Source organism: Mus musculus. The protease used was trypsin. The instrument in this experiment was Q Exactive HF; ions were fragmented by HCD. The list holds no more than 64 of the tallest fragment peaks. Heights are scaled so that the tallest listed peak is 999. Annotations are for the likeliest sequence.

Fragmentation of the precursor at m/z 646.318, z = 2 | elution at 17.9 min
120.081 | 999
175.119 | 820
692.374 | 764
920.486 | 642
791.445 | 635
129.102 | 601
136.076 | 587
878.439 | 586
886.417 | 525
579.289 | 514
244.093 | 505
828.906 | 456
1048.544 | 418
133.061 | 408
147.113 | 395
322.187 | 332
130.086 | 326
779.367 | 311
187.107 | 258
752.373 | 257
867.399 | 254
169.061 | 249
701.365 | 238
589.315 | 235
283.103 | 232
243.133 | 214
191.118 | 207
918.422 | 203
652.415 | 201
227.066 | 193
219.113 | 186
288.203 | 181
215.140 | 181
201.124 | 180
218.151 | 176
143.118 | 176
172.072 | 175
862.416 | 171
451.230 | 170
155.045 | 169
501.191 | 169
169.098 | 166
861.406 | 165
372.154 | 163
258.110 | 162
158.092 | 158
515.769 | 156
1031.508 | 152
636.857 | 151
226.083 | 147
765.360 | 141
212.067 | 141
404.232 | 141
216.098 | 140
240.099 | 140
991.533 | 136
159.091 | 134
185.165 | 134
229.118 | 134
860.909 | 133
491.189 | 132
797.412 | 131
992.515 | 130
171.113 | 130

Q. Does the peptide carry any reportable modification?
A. No, there is none to report.

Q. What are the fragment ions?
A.
175.119	y1 +R
322.187	y2 +F
451.230	y3 +E
579.289	y4 +Q
692.374	y5 +I
791.445	y6 +V
920.486	y7 +E
1048.544	y8 +Q
244.093	b2 +DQ
372.154	b3 +Q
501.191	b4 +E
158.092	y1-17
1031.508	y8-17
515.769	y8-18^2
226.083	b2-18
227.066	b2-17
216.098	a2
120.081	imm. F

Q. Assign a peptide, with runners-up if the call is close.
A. DQQEVIQEFR
Estimated confidence: 99%

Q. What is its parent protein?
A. ATP-dependent RNA helicase DHX58 (Dhx58, Q99J87), residues 419 to 428.

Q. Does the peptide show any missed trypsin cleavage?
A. None.

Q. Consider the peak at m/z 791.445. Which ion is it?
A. m/z 791.445 corresponds to y6, i.e. the last 6 residues (VIQEFR), charge 1+.